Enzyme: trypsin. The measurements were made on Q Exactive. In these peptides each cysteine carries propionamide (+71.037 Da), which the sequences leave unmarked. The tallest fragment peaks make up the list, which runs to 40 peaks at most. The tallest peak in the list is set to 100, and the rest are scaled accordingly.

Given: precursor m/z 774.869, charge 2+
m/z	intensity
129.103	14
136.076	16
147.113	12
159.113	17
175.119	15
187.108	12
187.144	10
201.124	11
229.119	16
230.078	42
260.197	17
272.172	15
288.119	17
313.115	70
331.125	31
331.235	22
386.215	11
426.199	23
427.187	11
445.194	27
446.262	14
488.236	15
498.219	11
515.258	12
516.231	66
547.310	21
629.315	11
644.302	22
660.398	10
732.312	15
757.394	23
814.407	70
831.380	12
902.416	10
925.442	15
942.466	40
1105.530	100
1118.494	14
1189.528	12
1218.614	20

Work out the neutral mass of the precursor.
Multiplying (m/z − 1.00728) by 2 gives a neutral mass of 1547.723 Da.

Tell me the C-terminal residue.
Arginine, R.

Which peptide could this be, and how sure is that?
#1 NDTIYQGIEENPR: 0.99

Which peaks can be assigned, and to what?
y9 (1105.530) | b3-H2O (313.115) | y7 (814.407) | b2 (230.078) | y8 (942.466) | b3 (331.125) | b4-H2O (426.199) | y5 (644.302) | y10 (1218.614) | immonium Y (136.076) | y8-NH3 (925.442) | y2 (272.172) | y1 (175.119) | y4 (515.258) | b4-NH3 (427.187) | y3 (386.215)

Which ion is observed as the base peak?
Peak m/z 1105.530 -> y9: the last 9 residues (YQGIEENPR), charge 1+.

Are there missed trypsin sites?
Zero.

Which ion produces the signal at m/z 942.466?
The signal at m/z 942.466 is annotated y8: the last 8 residues (QGIEENPR), charge 1+.